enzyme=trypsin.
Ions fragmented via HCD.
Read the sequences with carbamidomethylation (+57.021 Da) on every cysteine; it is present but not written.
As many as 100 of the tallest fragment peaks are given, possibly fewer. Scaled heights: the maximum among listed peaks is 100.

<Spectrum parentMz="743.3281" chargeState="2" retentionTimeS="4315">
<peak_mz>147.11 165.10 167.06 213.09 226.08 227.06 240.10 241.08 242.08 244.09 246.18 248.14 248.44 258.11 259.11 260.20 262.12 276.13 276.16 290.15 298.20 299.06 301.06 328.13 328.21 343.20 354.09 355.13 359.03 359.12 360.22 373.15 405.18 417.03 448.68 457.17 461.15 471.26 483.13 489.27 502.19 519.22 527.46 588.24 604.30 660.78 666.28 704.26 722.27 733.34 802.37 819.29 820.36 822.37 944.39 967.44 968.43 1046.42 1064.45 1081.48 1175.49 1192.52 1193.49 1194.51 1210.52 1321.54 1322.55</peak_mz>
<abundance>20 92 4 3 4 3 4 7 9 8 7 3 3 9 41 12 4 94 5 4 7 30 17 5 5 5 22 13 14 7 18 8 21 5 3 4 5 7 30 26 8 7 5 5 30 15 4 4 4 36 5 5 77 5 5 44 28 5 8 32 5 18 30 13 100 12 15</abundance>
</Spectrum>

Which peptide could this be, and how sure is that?
1. FQENFSEDENVK [confident, 99%]

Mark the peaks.
y1 at 147.11; y2 at 246.18; y3 at 360.22; y4 at 489.27; y5 at 604.30; y6 at 733.34; y7 at 820.36; y8 at 967.44; y9 at 1081.48; y10 at 1210.52; b2 at 276.13; b3 at 405.18; b4 at 519.22; b5 at 666.28; y3-17 at 343.20; y4-18 at 471.26; y9-17 at 1064.45; y10-18 at 1192.52; y10-17 at 1193.49; y11-18^2 at 660.78; b2-17 at 259.11; b4-17 at 502.19; b11-18 at 1321.54; a2 at 248.14; internal EN-18 at 226.08; internal QE-18 at 240.10; internal EN at 244.09; internal QE at 258.11; internal NF at 262.12; internal DEN at 359.12; internal SEDE at 461.15; b11-18 iso1 at 1322.55